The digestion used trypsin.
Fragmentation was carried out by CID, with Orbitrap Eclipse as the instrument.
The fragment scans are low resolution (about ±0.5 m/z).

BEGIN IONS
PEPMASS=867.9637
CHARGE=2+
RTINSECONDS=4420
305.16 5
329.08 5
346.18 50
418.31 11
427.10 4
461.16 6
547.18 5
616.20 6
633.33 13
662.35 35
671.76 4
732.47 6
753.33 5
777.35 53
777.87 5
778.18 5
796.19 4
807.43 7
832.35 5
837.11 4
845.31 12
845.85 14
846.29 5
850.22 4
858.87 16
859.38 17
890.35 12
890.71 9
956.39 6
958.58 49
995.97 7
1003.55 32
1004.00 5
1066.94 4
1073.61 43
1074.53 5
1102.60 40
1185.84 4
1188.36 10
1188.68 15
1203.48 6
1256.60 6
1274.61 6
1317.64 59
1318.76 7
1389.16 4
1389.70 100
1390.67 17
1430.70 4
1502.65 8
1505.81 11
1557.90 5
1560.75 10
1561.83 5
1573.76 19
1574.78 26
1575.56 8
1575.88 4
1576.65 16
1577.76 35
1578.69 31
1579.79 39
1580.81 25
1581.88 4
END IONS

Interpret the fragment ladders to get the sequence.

Precursor (2+) at m/z 867.9637: neutral mass 1733.913 Da.

y ladder, read from the C-terminal end, beginning with water plus a proton (19.018):
y 346.18: +327.16 = a stretch of undetermined residues
y 461.16: +114.98 = D
y 633.33: +172.17 = a gap that fits A + T, or D + G (order open)
y 732.47: +99.14 = V
y 845.31: +112.84 = L/I
y 958.58: +113.27 = L/I
y 1073.61: +115.03 = D
y 1188.68: +115.07 = D
y 1317.64: +128.96 = E
Interval from the last y ion to the full peptide (MH+): 417.28 = L/I with the terminal +304.21

b ladder, read from the N-terminal end, beginning with a proton (1.007):
b1 418.31: +417.30 = L/I with the terminal +304.21
b3 662.35: +244.04 = a gap that fits D + E, or F + P, or L/I + M, or M(+15.99) + P (order open)
b4 777.35: +115.00 = D
b5 890.35: +113.00 = L/I
b6 1003.55: +113.20 = L/I
b7 1102.60: +99.05 = V
b9 1274.61: +172.01 = a gap that fits A + T, or D + G (order open)
b10 1389.70: +115.09 = D
b12 1560.75: +171.05 = a gap that fits G + N (order open)
Gap from the last b ion to MH+ - H2O: 156.16 = R

These steps get as far as [+304.2071]-LEDDLLV{172.01}D{171.05}R, leaving the gaps open. L stands for leucine or isoleucine, which have the same mass.

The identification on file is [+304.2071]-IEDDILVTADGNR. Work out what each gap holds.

- TA: calculated 172.085, observed 172.01
- GN: calculated 171.064, observed 171.05
The peptide's calculated mass is 1733.912 Da.

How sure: very high, 99%
What each peak is:
y3-NH3 329.08
y3 346.18
b1 418.31
y4 461.16
y6-NH3 616.20
y6 633.33
b3 662.35
y7 732.47
b4 777.35
y8 845.31
p-H2O 2+ 858.87
b5 890.35
y9 958.58
b6 1003.55
y10 1073.61
y10 isotope 1074.53
b7 1102.60
y11 1188.68
b9-H2O 1256.60
b9 1274.61
y12 1317.64
y12 isotope 1318.76
b10 1389.70
b10 isotope 1390.67
b12 1560.75
b12 isotope 1561.83